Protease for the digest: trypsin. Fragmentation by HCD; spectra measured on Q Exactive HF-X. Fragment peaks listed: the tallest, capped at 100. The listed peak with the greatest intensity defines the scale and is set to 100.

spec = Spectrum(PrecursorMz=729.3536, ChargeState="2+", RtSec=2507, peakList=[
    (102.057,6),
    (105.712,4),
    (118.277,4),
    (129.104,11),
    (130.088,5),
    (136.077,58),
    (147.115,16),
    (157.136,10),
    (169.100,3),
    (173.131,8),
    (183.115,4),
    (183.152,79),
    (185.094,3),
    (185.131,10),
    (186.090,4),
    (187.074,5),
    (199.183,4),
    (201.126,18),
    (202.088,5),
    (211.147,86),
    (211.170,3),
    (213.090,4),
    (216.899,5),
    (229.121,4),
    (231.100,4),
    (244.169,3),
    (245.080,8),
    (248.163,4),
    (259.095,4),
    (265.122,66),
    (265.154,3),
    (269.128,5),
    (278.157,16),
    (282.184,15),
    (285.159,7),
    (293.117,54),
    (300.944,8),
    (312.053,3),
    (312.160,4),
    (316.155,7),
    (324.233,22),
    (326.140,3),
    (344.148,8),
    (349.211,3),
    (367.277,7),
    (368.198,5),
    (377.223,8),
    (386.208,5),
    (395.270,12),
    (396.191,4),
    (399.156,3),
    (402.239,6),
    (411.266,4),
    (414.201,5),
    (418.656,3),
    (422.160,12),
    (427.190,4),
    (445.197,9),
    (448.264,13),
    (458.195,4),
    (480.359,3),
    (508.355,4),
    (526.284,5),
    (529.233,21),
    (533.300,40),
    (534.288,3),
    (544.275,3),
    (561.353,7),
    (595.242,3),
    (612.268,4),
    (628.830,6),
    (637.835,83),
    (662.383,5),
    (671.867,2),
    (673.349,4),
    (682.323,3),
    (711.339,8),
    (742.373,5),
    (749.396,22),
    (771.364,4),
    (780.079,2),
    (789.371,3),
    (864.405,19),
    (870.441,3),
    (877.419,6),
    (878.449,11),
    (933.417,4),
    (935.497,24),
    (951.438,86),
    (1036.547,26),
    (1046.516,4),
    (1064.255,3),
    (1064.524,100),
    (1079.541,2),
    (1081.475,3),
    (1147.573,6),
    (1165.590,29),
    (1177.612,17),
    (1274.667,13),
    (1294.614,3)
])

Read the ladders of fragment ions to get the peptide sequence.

The precursor ion at m/z 729.3536 carries charge 2+, so its neutral mass is 1456.693 Da.

Start at 19.018 (water plus a proton) and follow the y series from the C-terminus:
y1 147.115: +128.097 = K
y2 278.157: +131.042 = M
y3 377.223: +99.066 = V
y4 448.264: +71.041 = A
y5 561.353: +113.089 = L/I
y(n) 935.497: +374.144 = a gap that this step does not resolve
y(n) 1036.547: +101.050 = T
y(n) 1165.590: +129.043 = E
y(n) 1294.614: +129.024 = E
MH+ minus the last y ion: 163.09 = Y

b ladder, starting at 1.007 for a proton, read from the N-terminus:
b2 293.117: +292.110 = maybe E + Y; order not shown
b3 422.160: +129.043 = E
b(n) 1081.475: +659.315 = a gap that this step does not resolve
Interval from the last b ion to the full peptide (MH+ less H2O): 358.21 = a gap that this step does not resolve

From these steps alone: YEET[374.144]LAVMK. L = Leu or Ile.

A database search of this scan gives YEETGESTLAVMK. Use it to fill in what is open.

- GEST: calculated 374.144, observed 374.144
Total: 1456.676 Da calculated, 1456.693 Da from the precursor.

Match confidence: very strong
Matched peaks: 147.115 y1 | 278.157 y2 | 377.223 y3 | 448.264 y4 | 561.353 y5 | 935.497 y9 | 1036.547 y10 | 1165.590 y11 | 1294.614 y12 | 293.117 b2 | 422.160 b3 | 1081.475 b10 | 129.104 y1-H2O | 130.088 y1-NH3 | 1147.573 y11-H2O | 265.122 a2 | 102.057 immonium E | 136.077 immonium Y